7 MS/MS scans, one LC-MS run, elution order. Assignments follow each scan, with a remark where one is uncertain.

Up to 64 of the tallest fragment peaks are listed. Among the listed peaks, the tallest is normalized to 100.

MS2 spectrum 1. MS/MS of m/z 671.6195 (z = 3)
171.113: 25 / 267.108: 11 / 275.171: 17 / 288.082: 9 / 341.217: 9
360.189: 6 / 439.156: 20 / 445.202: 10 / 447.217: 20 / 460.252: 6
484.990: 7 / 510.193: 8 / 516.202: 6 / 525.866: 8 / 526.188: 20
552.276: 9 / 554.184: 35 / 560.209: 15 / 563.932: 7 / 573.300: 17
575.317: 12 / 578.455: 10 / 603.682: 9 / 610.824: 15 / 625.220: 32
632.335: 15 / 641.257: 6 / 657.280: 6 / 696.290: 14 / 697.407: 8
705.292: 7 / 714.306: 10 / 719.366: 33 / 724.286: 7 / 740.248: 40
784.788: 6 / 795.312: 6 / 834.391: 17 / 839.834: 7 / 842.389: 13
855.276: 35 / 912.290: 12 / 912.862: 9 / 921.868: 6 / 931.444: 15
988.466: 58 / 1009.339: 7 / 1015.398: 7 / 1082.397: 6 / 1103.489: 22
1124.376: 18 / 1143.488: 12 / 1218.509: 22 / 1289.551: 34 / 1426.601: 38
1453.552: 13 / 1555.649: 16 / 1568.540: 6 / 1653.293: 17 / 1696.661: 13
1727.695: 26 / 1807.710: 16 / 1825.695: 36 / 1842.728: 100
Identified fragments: no ion series assigned
Suggested sequence: unknown

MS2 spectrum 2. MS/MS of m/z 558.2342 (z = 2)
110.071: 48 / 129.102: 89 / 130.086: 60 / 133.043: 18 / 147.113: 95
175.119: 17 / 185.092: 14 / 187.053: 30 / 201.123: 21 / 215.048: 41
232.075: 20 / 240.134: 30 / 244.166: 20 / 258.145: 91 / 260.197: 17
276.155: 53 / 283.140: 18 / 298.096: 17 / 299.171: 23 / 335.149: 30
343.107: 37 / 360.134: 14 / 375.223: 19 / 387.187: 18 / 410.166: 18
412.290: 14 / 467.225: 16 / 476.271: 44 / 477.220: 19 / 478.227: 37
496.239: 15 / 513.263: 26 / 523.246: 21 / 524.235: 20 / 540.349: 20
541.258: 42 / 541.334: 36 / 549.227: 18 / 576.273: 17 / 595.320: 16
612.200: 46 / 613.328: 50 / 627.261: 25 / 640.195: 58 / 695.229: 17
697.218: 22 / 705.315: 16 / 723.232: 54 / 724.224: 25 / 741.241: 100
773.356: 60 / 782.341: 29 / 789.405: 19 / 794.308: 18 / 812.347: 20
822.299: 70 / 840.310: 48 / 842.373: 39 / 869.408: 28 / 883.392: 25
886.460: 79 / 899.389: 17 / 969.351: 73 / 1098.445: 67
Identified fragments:
m/z 147.113: y(1)+ +K
m/z 276.155: y(2)+ +E
m/z 375.223: y(3)+ +V
m/z 476.271: y(4)+ +T
m/z 613.328: y(5)+ +H
m/z 773.356: y(6)+ +C[+57.0215]
m/z 387.187: y(6)++
m/z 215.048: b(2)+ +C[+39.9949]A
m/z 343.107: b(3)+ +Q
m/z 640.195: b(5)+ +C[+57.0215]H
m/z 741.241: b(6)+ +T
m/z 840.310: b(7)+ +V
m/z 969.351: b(8)+ +E
m/z 129.102: y(1)-H2O+
m/z 130.086: y(1)-NH3+
m/z 258.145: y(2)-H2O+
m/z 595.320: y(5)-H2O+
m/z 723.232: b(6)-H2O+
m/z 822.299: b(7)-H2O+
m/z 187.053: a(2)+
m/z 612.200: a(5)+
m/z 549.227: prec-H2O++
m/z 201.123: TV internal
m/z 298.096: C[+57.0215]H internal
m/z 360.134: AQC[+57.0215] internal
m/z 467.225: HTVE internal
m/z 110.071: immonium H
m/z 133.043: immonium C(cam)
Suggested sequence: C[+39.9949]AQC[+57.0215]HTVEK
Est. probability: 75%
Not ruled out: none in contention

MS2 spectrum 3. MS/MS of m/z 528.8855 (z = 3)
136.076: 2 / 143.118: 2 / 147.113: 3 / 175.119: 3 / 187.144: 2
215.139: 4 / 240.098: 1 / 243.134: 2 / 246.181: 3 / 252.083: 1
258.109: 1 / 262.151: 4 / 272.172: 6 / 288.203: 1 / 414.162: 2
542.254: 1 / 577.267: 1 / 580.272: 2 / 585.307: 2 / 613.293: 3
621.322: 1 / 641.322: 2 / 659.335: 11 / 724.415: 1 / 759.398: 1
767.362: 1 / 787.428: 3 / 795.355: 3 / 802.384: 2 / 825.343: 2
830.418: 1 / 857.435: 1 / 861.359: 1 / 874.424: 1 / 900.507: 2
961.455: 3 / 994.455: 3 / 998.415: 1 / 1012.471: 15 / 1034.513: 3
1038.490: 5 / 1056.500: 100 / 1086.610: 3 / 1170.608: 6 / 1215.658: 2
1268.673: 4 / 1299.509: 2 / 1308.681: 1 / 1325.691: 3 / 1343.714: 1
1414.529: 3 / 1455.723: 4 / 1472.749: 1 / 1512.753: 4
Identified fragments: no ion series assigned
Suggested sequence: no reliable match

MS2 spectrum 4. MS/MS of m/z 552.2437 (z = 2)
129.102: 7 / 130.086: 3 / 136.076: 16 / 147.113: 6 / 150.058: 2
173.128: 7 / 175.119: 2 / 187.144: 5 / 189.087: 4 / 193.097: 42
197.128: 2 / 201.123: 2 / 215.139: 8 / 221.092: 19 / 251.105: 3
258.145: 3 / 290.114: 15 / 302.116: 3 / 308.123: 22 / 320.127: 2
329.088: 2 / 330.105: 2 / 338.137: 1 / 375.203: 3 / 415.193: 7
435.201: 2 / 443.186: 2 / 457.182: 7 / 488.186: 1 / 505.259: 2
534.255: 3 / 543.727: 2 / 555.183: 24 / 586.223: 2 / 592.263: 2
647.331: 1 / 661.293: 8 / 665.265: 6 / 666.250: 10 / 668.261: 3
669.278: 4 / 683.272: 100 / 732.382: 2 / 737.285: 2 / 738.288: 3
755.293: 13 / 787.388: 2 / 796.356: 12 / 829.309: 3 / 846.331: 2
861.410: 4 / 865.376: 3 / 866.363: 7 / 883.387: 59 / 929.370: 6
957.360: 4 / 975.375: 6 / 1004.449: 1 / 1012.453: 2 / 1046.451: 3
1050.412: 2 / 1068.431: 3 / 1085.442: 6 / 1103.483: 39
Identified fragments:
m/z 147.113: y(1)+ +K
m/z 435.201: y(3)+ +C[+57.0215]Q
m/z 586.223: y(4)+ +E[+21.9819]
m/z 683.272: y(5)+ +P
m/z 796.356: y(6)+ +I
m/z 883.387: y(7)+ +S
m/z 1046.451: y(8)+ +Y
m/z 221.092: b(2)+ +GY
m/z 308.123: b(3)+ +S
m/z 669.278: b(6)+ +IPE[+21.9819]
m/z 829.309: b(7)+ +C[+57.0215]
m/z 957.360: b(8)+ +Q
m/z 129.102: y(1)-H2O+
m/z 130.086: y(1)-NH3+
m/z 258.145: y(2)-NH3+
m/z 665.265: y(5)-H2O+
m/z 666.250: y(5)-NH3+
m/z 865.376: y(7)-H2O+
m/z 866.363: y(7)-NH3+
m/z 290.114: b(3)-H2O+
m/z 193.097: a(2)+
m/z 929.370: a(8)+
m/z 543.727: prec-NH3++
m/z 173.128: SI-CO internal
m/z 201.123: SI internal
m/z 136.076: immonium Y
Suggested sequence: GYSIPEC[+57.0215]QK with a sodium ion in place of a proton (+21.982 Da) (unlocalised)
Est. probability: 90%
Not ruled out: none in contention

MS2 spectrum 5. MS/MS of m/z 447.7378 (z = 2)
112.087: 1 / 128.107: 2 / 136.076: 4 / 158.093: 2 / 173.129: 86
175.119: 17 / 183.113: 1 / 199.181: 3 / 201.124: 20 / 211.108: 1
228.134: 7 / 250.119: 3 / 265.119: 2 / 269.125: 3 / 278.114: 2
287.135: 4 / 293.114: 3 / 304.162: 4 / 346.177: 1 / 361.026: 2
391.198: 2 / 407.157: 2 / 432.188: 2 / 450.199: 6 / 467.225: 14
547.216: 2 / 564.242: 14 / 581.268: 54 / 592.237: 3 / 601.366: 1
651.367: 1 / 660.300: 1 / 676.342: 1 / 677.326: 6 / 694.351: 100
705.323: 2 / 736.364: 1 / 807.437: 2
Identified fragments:
m/z 175.119: y(1)+ +R
m/z 304.162: y(2)+ +E
m/z 467.225: y(3)+ +Y
m/z 581.268: y(4)+ +N
m/z 694.351: y(5)+ +L
m/z 807.437: y(6)+ +L
m/z 201.124: b(2)+ +SL
m/z 158.093: y(1)-NH3+
m/z 287.135: y(2)-NH3+
m/z 450.199: y(3)-NH3+
m/z 564.242: y(4)-NH3+
m/z 676.342: y(5)-H2O+
m/z 677.326: y(5)-NH3+
m/z 183.113: b(2)-H2O+
m/z 173.129: a(2)+
m/z 228.134: LN internal
m/z 250.119: NY-CO internal
m/z 265.119: YE-CO internal
m/z 278.114: NY internal
m/z 293.114: YE internal
m/z 391.198: LNY internal
m/z 407.157: NYE internal
m/z 112.087: immonium R-NH3
m/z 136.076: immonium Y
Suggested sequence: SLLNYER
Est. probability: 99%
Not ruled out: none in contention
Chemical formula: C39H63N11O13; Intensity explained: 93%; Bond coverage: 6 of 6

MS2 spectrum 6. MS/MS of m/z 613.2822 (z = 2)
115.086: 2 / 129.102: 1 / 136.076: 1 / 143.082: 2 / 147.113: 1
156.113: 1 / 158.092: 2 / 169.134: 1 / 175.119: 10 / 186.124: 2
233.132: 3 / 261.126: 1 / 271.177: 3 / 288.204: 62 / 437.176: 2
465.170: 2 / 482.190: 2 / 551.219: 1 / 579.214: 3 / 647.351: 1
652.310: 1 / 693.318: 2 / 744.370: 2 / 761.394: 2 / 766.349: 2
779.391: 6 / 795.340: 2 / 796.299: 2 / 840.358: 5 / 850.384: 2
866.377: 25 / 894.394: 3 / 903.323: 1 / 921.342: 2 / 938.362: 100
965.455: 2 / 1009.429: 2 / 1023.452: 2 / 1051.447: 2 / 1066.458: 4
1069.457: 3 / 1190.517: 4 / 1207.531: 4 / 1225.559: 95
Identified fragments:
m/z 175.119: y(1)+ +R
m/z 288.204: y(2)+ +L
m/z 647.351: y(5)+ +PFD
m/z 761.394: y(6)+ +N
m/z 143.082: b(2)+ +AA
m/z 465.170: b(5)+ +GNE[+21.9819]
m/z 579.214: b(6)+ +N
m/z 938.362: b(9)+ +PFD
m/z 1051.447: b(10)+ +L
m/z 158.092: y(1)-NH3+
m/z 271.177: y(2)-NH3+
m/z 744.370: y(6)-NH3+
m/z 1009.429: y(8)-NH3+
m/z 1066.458: y(9)-NH3+
m/z 921.342: b(9)-NH3+
m/z 115.086: a(2)+
m/z 437.176: a(5)+
m/z 551.219: a(6)+
m/z 1023.452: a(10)+
m/z 1225.559: prec+
Suggested sequence: AAGNENPFDLR and a sodium ion in place of a proton (+21.982 Da), position not fixed by the fragments
Est. probability: 90%
Not ruled out: none in contention

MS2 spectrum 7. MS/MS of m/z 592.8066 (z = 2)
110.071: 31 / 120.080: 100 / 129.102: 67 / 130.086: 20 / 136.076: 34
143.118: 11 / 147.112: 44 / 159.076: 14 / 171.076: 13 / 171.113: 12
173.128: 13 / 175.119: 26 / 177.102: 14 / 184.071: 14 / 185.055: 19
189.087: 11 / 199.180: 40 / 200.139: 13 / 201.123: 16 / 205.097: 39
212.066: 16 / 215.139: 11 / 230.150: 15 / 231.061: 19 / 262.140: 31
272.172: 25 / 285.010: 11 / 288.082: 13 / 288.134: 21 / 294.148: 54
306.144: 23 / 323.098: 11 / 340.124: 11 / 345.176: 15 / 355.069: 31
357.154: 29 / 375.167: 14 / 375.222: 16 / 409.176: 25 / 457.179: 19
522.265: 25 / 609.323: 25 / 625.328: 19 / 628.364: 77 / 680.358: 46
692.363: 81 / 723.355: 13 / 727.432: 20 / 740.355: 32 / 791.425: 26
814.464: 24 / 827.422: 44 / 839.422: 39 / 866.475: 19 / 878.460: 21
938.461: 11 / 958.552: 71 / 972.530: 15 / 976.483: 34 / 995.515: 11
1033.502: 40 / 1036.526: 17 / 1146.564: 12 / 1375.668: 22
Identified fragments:
m/z 147.112: y(1)+ +K
m/z 294.148: y(2)+ +M[+15.9949]
m/z 409.176: y(3)+ +D
m/z 522.265: y(4)+ +L
m/z 692.363: y(6)+ +GL
m/z 791.425: y(7)+ +V
m/z 878.460: y(8)+ +S
m/z 1036.526: y(10)+ +GT
m/z 205.097: b(2)+ +FG
m/z 306.144: b(3)+ +T
m/z 129.102: y(1)-H2O+
m/z 130.086: y(1)-NH3+
m/z 230.150: y(2)-CH4SO+
m/z 345.176: y(3)-CH4SO+
m/z 628.364: y(6)-CH4SO+
m/z 727.432: y(7)-CH4SO+
m/z 814.464: y(8)-CH4SO+
m/z 972.530: y(10)-CH4SO+
m/z 288.134: b(3)-H2O+
m/z 375.167: b(4)-H2O+
m/z 177.102: a(2)+
m/z 120.080: immonium F
Suggested sequence: FGTSVGLLDM[+15.9949]K as its M+1 isotope
Est. probability: 99%
Not ruled out: none in contention
Chemical formula: C52H86N12O17S; Intensity explained: 44%; Bond coverage: 9 of 10

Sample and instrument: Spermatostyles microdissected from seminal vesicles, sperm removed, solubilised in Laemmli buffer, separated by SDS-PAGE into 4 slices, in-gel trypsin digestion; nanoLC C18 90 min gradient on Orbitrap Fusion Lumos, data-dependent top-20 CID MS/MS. Recorded for this sample: organism: Cuerna striata; material: spermatostyles (pooled from several males); extract: SDS-PAGE gel slice, in-gel tryptic digest; fraction: gel slice 4. The peptides come from proteins digested with trypsin. Instrument of acquisition: Orbitrap Fusion Lumos.